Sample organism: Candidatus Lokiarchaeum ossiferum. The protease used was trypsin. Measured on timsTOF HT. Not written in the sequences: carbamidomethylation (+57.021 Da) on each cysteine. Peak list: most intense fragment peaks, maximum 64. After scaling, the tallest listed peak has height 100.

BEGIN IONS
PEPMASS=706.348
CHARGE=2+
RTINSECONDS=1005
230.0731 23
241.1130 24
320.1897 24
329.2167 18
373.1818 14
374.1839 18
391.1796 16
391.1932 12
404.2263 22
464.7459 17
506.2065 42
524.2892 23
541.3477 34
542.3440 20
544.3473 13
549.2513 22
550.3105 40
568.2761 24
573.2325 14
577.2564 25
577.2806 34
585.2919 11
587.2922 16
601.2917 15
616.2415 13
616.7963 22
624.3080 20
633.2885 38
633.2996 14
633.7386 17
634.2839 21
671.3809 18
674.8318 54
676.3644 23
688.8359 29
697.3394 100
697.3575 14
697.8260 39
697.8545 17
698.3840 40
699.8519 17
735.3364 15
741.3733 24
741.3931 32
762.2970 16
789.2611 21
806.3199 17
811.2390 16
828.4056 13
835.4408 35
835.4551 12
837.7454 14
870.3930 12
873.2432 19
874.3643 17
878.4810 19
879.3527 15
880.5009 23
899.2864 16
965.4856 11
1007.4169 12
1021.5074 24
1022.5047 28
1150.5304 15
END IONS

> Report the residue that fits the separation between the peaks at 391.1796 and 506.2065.
With a residue mass of 115.0269, aspartate (D) matches the gap of 115.0269.

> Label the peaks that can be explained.
y3 at 391.1796; y4 at 506.2065; b5-NH3 at 568.2761; y5 at 577.2564; b5 at 585.2919; b11(2+) at 633.2885; prec-H2O(2+) at 697.3394; prec-NH3(2+) at 697.8260; b6 at 698.3840; b7 at 835.4408; b9 at 1021.5074; b9 isotope at 1022.5047; b10 at 1150.5304

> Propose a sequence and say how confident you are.
- IRDAELHADEDK, probability 99%

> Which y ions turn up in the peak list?
y3, y4 and y5.

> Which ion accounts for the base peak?
The peak at m/z 697.3394 is prec-H2O(2+): the whole peptide after loss of water.

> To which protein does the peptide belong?
Chaperone protein DnaK (dnaK, A0ABY6HR90), residues 502 to 513.